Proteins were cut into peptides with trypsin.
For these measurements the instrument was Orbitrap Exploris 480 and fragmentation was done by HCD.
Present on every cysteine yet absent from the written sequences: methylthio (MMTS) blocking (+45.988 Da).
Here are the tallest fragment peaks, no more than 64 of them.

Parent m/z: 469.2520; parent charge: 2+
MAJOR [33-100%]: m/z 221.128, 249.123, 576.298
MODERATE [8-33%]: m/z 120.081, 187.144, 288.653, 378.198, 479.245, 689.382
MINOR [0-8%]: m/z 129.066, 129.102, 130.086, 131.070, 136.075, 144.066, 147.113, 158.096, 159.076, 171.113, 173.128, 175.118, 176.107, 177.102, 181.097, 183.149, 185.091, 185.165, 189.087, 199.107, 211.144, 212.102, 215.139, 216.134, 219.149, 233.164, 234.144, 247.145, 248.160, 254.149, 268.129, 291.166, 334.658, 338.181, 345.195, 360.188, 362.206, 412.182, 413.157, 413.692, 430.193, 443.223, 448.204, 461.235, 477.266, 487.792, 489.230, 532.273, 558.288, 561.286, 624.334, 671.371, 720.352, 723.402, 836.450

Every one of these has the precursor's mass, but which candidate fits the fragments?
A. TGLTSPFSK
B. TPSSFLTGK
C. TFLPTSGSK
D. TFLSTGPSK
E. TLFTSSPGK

Option C. b and y ions matched: 4 for A, 3 for B, 12 for C, 9 for D and 6 for E.

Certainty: 0.99
Fragment annotation:
120.08  F immonium
129.10  y1-18
130.09  y1-17
147.11  y1
171.11  int PT-28
181.10  int PT-18
183.15  int LP-28
189.09  int TS
199.11  int PT
211.14  int LP
216.13  y2-18
221.13  a2
234.14  y2
249.12  b2
288.65  y6^2+
291.17  y3
345.20  y7^2+
360.19  y4-18
362.21  b3
378.20  y4
430.19  int PTSGS
461.24  y5-18
479.25  y5
558.29  y6-18
576.30  y6
671.37  y7-18
689.38  y7
836.45  y8